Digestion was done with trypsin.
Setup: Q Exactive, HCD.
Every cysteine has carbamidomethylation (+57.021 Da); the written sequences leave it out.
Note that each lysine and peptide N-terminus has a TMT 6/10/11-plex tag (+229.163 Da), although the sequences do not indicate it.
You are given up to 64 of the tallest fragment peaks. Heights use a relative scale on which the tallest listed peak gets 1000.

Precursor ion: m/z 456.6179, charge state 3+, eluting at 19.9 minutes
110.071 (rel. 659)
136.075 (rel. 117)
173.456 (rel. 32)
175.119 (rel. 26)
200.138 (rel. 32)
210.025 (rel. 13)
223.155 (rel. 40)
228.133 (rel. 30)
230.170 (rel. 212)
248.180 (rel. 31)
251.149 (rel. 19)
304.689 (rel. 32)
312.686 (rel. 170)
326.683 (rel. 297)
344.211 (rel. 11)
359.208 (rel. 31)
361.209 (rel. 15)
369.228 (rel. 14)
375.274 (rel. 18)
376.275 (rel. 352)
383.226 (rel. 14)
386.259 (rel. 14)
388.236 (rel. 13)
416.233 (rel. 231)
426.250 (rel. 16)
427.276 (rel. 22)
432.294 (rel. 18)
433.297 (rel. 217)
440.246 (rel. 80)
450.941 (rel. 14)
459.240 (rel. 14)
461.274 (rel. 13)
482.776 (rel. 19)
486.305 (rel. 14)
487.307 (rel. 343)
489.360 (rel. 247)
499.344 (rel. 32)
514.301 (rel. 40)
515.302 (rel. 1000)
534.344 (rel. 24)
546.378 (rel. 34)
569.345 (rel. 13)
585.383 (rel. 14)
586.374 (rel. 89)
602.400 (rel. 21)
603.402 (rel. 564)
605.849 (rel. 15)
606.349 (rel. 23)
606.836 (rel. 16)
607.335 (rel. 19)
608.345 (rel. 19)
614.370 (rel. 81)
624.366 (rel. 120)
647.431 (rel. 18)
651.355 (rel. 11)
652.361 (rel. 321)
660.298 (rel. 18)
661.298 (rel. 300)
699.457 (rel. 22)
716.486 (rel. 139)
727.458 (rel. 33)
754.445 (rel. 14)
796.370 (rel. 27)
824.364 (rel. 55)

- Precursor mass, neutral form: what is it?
  Evaluating 3 × (m/z − 1.00728) gives 1366.832 Da.

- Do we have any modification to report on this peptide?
  None.

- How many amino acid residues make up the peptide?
  Residues: 8.

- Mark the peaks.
  y1: 376.275
y2: 489.360
y3: 603.402
y4: 716.486
y5^2: 427.276
b1: 359.208
b2: 416.233
b3: 515.302
b4: 652.361
b4^2: 326.683
b5^2: 383.226
b6^2: 440.246
y3-NH3: 586.374
y4-NH3: 699.457
a2: 388.236
a3: 487.307
a4: 624.366
p-NH3^3: 450.941
int IN-CO: 200.138
int HI-CO: 223.155
int IN: 228.133
int HI: 251.149
immonium H: 110.071
whole tag: 230.170

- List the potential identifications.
  EGVHINLK (confidence 0.99)